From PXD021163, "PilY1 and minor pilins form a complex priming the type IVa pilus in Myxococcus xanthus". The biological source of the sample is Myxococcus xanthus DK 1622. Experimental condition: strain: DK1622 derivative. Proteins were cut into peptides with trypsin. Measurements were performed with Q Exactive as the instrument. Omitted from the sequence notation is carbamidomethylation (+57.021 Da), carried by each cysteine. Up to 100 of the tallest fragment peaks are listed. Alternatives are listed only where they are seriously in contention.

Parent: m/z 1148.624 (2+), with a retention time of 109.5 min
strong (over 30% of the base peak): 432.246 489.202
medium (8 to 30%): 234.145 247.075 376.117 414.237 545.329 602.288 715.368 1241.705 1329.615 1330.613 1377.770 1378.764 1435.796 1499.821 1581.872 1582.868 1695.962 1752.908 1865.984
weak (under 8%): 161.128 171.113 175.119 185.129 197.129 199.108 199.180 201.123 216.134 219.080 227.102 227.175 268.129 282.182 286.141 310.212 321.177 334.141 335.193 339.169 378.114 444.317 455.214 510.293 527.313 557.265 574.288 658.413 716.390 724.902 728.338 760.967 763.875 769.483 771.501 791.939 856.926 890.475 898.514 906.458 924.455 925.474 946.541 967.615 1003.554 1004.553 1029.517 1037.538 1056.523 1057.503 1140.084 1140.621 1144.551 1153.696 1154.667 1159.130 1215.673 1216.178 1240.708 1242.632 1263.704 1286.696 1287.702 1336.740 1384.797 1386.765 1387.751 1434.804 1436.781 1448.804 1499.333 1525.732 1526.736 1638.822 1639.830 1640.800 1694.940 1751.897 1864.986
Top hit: DMELLIFGHSGEPVLLLPTSK
How sure: 0.90
Mods: none
Elemental formula: C105H170N24O31S
Theoretical neutral mass: 2295.2185 Da
Bonds covered: 16 of 20
Protein match: Esterase (MXAN_7021, Q1CWT9)
Position in protein: 16-36
Taxon: Myxococcus xanthus
Observed mass: 2295.233 Da
Residues the ladder does not order: D1-M2, G11-E12, P13-V14, S20-K21
Marked peaks:
171.113: int(PT-CO)
197.129: int(PV)
199.108: int(PT)
199.180: int(LL-CO)
216.134: y2-H2O
219.080: a2
227.102: int(EP)
227.175: int(LL)
234.145: y2
247.075: b2
268.129: int(PTS-H2O)
286.141: int(PTS)
310.212: int(PVL)
335.193: y3
376.117: b3
414.237: y4-H2O
432.246: y4
489.202: b4
527.313: y5-H2O
545.329: y5
574.288: a5
602.288: b5
658.413: y6
715.368: b6
771.501: y7
967.615: y9
1056.523: b9
1153.696: y11
1240.708: y12
1241.705: y12 M+1
1329.615: b12
1377.770: y13
1378.764: y13 M+1
1434.804: y14
1525.732: b14
1526.736: b14 M+1
1581.872: y15
1582.868: y15 M+1
1638.822: b15
1639.830: b15 M+1
1694.940: y16
1751.897: b16
1864.986: b17